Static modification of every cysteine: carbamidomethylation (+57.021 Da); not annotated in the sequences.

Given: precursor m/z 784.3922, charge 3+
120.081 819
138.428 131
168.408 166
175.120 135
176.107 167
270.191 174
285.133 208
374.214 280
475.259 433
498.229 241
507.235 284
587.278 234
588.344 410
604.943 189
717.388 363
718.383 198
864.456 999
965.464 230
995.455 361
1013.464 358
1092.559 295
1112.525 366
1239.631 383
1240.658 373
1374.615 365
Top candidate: RIPESGGDNSVFDIFELTGAAR
How sure: 99%
Alternatives: nothing close
Mods: none
Molecular formula: C102H159N29O35
Calculated monoisotopic mass: 2350.1553 Da
Precursor mass error: -0.2 ppm
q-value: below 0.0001
Stretches of unproven order: R1-I2, P3-S10, G19-A21
Assignments: y1 +R = 175.12; y4 +GAA = 374.21; y5 +T = 475.26; y6 +L = 588.34; y7 +E = 717.39; y8 +F = 864.46; y10 +DI = 1092.56; y11 +F = 1239.63; b2 +RI = 270.19; b10 = 1013.46; b10++ = 507.24; b11 +V = 1112.53; b13 +FD = 1374.62; b10-H2O = 995.46; b10-H2O++ = 498.23; imm F = 120.08

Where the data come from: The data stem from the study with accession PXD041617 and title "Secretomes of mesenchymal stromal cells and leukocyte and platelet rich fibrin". The sample was taken from Homo sapiens. Conditioned media (48 h supplement-free culture or L-PRF), 3 kDa ultrafiltration, BCA assay, 10 µg protein trypsin digested; 0.5 µg peptides on Ultimate 3000 nano-LC with Orbitrap Exploris 480, label-free quantitation. Conditions of this sample: material: L-PRF conditioned medium; extract: conditioned medium, 3 kDa ultrafiltration. Proteolytic enzyme: trypsin. The fragmentation method was HCD.